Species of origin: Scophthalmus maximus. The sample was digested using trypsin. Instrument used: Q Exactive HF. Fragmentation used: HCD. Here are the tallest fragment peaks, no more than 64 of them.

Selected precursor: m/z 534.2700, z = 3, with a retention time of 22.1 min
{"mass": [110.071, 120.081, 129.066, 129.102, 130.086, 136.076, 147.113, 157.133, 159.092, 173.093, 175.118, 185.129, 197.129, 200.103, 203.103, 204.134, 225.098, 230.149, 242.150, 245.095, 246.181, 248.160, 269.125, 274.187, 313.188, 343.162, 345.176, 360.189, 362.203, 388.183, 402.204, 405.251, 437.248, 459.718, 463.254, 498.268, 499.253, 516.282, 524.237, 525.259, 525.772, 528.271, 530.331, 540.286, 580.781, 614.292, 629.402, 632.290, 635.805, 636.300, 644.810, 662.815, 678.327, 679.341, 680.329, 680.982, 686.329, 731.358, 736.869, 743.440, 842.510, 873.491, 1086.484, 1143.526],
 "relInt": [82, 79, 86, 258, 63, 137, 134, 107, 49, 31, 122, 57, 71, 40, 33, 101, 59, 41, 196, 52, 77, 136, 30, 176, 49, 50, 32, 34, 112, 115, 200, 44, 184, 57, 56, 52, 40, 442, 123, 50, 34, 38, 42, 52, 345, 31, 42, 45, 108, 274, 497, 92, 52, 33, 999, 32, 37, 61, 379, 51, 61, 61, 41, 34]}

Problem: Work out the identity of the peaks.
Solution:
  175.118 y1
  274.187 y2
  402.204 y6++
  459.718 y7++
  524.237 y8++
  580.781 y9++
  644.810 y10++
  680.329 y11++
  736.869 y12++
  129.066 b2
  242.150 b3
  313.188 b4
  1143.526 y9-NH3
  635.805 y10-H2O++
  636.300 y10-NH3++
  528.271 parent-H2O+++
  157.133 int(AL-CO)
  185.129 int(AL)
  200.103 int(AQ)

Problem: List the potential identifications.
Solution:
* GALAQLEDERDEVR - 99%

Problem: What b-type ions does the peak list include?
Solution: b2, b3 and b4.

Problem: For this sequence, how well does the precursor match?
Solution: Since the calculated m/z is 534.2690, the error works out to +1.8 ppm.

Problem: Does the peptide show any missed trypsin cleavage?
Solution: 1 skipped, after R10.